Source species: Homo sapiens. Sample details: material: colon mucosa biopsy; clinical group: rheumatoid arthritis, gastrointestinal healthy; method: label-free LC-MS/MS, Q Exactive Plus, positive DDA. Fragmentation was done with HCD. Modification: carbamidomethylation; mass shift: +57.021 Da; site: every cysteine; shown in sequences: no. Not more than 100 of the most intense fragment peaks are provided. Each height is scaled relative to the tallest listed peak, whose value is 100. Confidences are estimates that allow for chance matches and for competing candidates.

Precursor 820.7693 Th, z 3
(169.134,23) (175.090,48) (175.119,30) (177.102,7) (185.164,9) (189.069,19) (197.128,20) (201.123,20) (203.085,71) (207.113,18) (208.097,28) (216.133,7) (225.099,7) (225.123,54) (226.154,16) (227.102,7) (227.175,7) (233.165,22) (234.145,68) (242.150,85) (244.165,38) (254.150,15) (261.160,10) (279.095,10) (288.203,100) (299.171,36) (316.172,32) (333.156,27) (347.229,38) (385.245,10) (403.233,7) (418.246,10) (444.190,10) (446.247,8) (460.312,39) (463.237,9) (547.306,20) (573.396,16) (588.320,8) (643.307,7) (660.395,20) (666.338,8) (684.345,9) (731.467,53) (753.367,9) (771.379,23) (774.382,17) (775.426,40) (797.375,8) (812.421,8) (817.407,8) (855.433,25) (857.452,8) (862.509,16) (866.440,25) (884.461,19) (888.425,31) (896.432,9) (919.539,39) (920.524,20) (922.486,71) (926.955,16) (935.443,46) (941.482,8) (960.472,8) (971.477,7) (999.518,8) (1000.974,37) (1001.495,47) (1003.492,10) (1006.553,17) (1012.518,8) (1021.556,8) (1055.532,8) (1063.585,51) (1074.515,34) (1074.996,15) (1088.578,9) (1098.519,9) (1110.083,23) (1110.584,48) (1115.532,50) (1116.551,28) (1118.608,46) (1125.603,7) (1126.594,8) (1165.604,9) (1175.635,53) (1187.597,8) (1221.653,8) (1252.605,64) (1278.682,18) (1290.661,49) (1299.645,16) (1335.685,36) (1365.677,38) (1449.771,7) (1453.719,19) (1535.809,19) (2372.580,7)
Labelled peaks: 216.13 is y2-H2O; 225.12 is b2-NH3; 234.15 is y2; 242.15 is b2; 299.17 is b3; 333.16 is QGF internal; 347.23 is y3; 385.25 is GTLL internal; 418.25 is a4; 446.25 is b4; 460.31 is y4; 573.40 is y5; 731.47 is y7; 771.38 is b16++; 862.51 is y8; 919.54 is y9; 935.44 is b20-H2O++; 999.52 is y21-NH3++; 1006.55 is y10; 1012.52 is b9; 1063.59 is y11; 1110.08 is y23++; 1110.58 is y23++ 13C; 1125.60 is b10; 1165.60 is b11-NH3; 1221.65 is y13; 1278.68 is y14; 1335.69 is y15; 1535.81 is y17
Assignment: LQGFQLTHSLGGGTGSGMGTLLLSK (tentative, 50%); else LQGFQLTHSLGGGTGSGMGTLLISK (tentative, 50%)
Observed mass: 2459.286 Da